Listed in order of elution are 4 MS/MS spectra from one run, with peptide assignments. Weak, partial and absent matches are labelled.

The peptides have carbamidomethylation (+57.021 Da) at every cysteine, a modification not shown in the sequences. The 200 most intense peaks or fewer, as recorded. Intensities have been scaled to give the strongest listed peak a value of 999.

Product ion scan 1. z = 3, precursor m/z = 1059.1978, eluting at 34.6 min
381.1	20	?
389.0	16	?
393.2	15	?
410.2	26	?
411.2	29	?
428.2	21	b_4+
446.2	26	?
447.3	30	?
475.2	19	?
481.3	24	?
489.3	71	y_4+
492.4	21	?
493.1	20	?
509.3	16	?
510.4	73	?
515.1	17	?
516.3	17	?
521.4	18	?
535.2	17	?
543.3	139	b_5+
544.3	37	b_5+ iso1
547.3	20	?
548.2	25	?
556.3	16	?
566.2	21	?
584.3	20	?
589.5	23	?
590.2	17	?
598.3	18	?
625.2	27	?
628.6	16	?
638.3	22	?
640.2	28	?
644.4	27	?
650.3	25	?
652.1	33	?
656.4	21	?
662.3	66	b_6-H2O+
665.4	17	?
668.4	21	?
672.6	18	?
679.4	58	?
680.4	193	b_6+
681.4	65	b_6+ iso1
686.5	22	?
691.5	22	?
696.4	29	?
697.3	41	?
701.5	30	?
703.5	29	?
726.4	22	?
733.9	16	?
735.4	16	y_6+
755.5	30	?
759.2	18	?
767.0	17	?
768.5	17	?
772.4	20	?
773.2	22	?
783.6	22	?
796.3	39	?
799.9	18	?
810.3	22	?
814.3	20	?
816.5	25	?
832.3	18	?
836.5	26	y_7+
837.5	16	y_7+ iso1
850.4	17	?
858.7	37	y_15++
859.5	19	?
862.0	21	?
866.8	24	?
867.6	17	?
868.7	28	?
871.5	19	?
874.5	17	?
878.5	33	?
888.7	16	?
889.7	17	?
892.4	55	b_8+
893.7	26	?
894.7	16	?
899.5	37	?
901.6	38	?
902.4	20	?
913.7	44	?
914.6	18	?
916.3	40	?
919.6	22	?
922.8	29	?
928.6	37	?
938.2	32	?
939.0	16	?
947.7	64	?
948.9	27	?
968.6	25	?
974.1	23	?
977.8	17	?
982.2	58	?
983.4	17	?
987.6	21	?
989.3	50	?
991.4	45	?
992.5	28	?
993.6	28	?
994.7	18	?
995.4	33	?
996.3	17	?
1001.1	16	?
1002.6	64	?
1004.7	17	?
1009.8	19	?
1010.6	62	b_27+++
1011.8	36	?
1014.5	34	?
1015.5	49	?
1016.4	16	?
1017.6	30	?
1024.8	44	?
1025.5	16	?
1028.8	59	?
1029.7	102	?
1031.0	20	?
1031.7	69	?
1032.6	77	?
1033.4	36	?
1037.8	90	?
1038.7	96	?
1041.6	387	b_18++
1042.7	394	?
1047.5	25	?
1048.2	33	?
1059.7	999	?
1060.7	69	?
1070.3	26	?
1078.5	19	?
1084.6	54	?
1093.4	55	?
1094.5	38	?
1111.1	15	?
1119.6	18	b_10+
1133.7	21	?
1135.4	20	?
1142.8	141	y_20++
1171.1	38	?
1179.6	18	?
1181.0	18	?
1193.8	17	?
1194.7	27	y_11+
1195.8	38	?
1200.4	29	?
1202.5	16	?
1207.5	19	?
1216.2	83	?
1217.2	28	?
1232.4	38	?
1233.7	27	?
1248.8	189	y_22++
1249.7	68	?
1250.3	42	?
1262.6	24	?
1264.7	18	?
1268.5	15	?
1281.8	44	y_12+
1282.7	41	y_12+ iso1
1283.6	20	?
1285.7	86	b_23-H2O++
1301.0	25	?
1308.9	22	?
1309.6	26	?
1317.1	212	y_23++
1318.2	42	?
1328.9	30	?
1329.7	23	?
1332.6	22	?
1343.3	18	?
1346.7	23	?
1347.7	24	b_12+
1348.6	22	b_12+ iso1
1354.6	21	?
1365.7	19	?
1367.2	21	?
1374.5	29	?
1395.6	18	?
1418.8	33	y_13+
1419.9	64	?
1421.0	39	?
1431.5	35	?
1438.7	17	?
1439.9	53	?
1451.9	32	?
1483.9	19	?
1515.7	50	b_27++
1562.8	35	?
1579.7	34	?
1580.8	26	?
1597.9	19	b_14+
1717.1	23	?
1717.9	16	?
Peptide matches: {"GIKEN(deam)HPDVQIN(deam)LHCHSTTGVTM(ox)VTLQK": "30%", "GIKEN(deam)HPDVQ(deam)INLHCHSTTGVTM(ox)VTLQK": "25%", "GIKEN(deam)HPDVQINLHCHSTTGVTM(ox)VTLQ(deam)K": "15%", "GIKEN(deam)HPDVQINLHCHSTTGVTM(ox)VTLQK with an M+1 precursor": "5%"}

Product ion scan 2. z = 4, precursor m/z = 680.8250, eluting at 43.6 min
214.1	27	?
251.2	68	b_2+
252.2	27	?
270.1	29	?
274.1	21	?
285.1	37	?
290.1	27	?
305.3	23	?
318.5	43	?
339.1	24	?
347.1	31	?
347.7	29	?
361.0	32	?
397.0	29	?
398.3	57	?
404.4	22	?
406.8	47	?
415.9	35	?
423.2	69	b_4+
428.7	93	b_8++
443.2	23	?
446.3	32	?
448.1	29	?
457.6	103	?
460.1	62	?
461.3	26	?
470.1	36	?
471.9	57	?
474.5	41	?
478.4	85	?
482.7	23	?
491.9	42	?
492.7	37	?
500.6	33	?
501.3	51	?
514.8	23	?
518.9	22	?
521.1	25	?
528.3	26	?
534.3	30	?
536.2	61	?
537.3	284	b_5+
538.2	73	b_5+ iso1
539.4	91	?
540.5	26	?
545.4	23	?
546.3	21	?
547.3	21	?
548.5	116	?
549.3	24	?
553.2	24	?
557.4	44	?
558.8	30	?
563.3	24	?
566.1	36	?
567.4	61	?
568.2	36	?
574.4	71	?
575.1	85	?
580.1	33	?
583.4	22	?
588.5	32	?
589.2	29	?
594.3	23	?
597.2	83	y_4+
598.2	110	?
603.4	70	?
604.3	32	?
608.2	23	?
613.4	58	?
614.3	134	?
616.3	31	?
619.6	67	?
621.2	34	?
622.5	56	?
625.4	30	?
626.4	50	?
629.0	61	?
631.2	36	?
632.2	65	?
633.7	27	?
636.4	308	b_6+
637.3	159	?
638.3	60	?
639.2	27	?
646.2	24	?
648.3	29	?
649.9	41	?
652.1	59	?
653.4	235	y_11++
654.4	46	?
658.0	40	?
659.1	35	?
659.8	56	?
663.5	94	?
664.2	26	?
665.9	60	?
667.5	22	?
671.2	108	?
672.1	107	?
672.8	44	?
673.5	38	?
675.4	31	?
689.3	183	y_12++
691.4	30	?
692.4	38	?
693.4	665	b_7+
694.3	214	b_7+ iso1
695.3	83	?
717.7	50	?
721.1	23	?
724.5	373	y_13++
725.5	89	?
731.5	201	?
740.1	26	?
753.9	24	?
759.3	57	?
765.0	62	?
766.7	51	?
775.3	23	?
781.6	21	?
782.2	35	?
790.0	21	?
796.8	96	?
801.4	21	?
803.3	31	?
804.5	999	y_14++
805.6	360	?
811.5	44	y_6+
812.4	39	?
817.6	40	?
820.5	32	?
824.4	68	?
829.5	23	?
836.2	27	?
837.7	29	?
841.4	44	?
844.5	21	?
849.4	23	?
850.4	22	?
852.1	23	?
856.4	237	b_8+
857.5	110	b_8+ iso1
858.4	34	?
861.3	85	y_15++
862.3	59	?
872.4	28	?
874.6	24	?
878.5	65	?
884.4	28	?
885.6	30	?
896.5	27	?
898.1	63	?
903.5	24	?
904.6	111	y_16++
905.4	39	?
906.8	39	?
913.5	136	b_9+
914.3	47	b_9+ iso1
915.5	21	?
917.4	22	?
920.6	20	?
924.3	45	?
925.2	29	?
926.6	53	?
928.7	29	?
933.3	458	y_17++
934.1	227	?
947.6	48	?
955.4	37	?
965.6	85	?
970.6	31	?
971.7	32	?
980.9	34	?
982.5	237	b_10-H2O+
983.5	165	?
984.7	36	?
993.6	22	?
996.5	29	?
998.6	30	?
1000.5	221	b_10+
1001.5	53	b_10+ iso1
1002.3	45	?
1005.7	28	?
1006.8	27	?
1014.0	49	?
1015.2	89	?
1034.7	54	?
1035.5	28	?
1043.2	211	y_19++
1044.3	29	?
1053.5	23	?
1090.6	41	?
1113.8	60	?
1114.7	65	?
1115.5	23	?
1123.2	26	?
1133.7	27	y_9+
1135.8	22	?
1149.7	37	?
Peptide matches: {"HLGN(deam)NVGYGSICAAGDHANTLHWVR": "75%", "HLGNN(deam)VGYGSICAAGDHANTLHWVR": "20%"}

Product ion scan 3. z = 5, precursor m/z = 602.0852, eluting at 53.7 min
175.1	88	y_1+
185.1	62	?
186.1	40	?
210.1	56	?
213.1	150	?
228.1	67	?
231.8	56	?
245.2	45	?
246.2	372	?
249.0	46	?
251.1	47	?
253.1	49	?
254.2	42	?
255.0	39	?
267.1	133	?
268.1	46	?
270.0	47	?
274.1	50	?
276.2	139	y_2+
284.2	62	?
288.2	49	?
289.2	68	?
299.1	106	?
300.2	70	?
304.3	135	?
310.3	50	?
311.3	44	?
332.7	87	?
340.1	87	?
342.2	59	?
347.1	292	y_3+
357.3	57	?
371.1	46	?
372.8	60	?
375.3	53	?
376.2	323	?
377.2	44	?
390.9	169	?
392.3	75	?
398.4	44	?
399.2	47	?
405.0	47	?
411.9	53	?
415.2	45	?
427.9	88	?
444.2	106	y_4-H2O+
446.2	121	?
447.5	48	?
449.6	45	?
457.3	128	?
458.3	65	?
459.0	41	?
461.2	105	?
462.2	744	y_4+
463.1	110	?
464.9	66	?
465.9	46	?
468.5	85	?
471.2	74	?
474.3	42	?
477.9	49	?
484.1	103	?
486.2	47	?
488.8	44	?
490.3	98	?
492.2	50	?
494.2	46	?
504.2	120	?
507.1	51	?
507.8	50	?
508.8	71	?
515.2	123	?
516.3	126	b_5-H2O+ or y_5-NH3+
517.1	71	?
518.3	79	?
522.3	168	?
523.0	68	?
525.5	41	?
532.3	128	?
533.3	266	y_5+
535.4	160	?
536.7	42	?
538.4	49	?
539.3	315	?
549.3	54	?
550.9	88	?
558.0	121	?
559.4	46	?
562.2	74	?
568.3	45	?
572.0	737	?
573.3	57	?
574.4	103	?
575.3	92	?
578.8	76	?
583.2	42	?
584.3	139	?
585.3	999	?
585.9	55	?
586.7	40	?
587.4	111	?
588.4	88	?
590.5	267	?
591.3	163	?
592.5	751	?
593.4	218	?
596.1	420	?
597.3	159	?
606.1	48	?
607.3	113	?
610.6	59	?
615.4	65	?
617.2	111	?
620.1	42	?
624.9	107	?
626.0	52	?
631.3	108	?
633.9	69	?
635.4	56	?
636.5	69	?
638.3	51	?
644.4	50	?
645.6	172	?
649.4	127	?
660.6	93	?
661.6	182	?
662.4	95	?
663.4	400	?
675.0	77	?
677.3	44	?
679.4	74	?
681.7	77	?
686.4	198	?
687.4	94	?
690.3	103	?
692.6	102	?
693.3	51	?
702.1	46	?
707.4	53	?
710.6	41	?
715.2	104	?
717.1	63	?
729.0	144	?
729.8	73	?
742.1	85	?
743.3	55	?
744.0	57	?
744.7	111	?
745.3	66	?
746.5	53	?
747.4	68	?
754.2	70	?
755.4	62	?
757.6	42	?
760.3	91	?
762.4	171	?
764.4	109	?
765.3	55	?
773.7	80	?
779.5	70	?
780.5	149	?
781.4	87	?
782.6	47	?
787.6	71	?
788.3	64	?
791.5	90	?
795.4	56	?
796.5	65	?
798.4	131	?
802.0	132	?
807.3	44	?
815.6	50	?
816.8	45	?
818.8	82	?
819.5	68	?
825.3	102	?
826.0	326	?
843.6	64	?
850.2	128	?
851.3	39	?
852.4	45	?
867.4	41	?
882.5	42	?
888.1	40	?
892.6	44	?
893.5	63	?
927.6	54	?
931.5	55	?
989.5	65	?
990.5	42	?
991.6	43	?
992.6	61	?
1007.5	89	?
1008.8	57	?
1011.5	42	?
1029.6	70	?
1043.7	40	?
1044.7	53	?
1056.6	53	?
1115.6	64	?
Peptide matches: {"FLTTAHDRYPNAMIHWEDFGAAN(deam)ATR": "50%", "FLTTAHDRYPN(deam)AMIHWEDFGAANATR": "20%"}

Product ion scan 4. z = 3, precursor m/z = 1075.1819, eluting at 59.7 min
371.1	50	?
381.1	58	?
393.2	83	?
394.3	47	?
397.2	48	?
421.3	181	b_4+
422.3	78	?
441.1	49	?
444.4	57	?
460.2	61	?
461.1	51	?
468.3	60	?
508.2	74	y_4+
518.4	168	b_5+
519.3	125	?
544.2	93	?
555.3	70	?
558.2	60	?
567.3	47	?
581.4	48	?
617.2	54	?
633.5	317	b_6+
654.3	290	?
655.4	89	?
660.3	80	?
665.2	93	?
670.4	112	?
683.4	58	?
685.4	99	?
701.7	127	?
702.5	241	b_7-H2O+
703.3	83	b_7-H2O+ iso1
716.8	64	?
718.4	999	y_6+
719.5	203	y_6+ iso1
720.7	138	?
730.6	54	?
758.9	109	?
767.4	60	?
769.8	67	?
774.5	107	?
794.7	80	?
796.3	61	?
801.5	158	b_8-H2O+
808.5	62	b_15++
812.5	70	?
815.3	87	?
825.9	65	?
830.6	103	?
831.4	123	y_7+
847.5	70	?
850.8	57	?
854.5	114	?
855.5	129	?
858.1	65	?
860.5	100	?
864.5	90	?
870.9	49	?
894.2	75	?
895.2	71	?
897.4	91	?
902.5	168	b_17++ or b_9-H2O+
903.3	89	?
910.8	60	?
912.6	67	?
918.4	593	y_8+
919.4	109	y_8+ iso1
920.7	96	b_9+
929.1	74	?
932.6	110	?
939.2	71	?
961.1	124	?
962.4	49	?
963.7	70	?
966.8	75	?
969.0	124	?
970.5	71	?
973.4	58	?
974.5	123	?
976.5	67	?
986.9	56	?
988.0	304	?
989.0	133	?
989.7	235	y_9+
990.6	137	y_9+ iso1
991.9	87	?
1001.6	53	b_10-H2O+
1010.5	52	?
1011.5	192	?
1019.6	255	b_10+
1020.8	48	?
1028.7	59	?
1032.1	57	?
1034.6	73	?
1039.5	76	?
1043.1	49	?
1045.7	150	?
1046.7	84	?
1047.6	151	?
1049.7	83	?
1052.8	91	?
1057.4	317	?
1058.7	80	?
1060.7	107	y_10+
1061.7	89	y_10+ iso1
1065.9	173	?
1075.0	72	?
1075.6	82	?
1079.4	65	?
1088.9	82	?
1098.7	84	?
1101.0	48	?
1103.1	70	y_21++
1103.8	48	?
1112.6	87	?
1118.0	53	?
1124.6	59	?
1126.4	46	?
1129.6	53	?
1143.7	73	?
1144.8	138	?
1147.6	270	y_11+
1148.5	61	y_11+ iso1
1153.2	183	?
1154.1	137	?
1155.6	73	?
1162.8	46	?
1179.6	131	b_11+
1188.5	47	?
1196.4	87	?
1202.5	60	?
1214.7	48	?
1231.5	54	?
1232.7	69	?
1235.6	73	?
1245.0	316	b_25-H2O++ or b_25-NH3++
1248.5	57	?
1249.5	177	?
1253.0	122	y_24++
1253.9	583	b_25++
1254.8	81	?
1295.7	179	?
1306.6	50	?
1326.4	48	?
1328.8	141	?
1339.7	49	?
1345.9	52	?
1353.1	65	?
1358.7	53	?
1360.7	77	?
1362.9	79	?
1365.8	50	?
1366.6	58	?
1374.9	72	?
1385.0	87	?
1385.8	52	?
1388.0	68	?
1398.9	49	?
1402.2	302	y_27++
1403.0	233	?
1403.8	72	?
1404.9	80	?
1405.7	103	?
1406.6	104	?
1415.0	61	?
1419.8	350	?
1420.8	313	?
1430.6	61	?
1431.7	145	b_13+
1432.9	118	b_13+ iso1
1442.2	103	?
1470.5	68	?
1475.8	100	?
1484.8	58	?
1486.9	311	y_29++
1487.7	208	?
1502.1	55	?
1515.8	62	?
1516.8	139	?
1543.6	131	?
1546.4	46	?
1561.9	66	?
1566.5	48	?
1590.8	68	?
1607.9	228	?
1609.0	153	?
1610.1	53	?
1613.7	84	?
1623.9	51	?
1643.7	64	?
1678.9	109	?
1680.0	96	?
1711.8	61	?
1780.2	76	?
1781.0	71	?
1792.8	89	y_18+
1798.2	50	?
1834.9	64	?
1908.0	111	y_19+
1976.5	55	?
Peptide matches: {"HLGLPDSVTVCHDIAGMGN(deam)TSAASIPIAM(ox)DR": "40%", "HLGLPDSVTVCHDIAGMGNTSAASIPIAM(ox)DR with an M+1 precursor": "35%"}

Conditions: Source organism: Cutibacterium granulosum DSM 20700. Proteolysis was carried out with trypsin. Instrument = Orbitrap Fusion Lumos; fragmentation = CID. Fragments were measured at unit resolution, so match them within 0.5 m/z.